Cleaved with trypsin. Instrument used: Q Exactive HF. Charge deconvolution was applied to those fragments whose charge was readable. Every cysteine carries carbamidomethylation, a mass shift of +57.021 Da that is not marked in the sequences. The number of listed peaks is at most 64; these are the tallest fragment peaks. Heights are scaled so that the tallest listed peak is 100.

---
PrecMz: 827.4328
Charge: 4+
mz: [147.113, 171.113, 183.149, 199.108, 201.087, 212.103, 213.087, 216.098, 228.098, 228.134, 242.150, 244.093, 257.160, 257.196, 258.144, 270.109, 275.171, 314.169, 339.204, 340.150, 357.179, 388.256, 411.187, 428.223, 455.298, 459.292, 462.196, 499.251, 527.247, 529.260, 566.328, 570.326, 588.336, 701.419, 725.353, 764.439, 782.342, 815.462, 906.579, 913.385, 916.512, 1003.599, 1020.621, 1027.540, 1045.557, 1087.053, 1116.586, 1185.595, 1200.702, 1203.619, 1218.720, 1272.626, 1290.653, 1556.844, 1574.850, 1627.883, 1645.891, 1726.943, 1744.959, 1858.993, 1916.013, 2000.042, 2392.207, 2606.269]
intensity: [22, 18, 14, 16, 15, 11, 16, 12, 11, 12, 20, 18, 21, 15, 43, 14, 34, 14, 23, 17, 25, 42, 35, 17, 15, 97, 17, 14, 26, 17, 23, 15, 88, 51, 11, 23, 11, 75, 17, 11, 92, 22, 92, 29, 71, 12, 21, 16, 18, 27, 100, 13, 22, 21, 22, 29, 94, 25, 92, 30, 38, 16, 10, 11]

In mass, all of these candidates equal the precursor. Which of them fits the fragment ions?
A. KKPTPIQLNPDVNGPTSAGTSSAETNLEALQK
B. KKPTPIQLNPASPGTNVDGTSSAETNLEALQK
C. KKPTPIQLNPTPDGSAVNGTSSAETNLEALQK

C, i.e. KKPTPIQLNPTPDGSAVNGTSSAETNLEALQK.

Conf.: 0.99
Fragment ions:
147.113: y1
171.113: int AV
199.108: int PT
201.087: int AE
212.103: int NP
213.087: int PD
216.098: int TN
228.134: int LN
242.150: int IQ
257.160: y2-H2O
257.196: b2
258.144: y2-NH3
270.109: int PDG
275.171: y2
314.169: int LEA
339.204: int PIQ
357.179: int NLE
388.256: y3
411.187: int PTPD
455.298: b4
459.292: y4
527.247: int PDGSAV
566.328: int PIQLN
570.326: y5-H2O
588.336: y5
701.419: y6
815.462: y7
906.579: b8
916.512: y8
1003.599: b9-NH3
1020.621: b9
1027.540: y9-H2O
1045.557: y9
1116.586: y10
1200.702: b11-H2O
1203.619: y11
1218.720: b11
1290.653: y12
1556.844: b15-H2O
1574.850: b15
1627.883: b16-H2O
1645.891: b16
1726.943: b17-H2O
1744.959: b17
1858.993: b18
1916.013: b19
2000.042: b20-NH3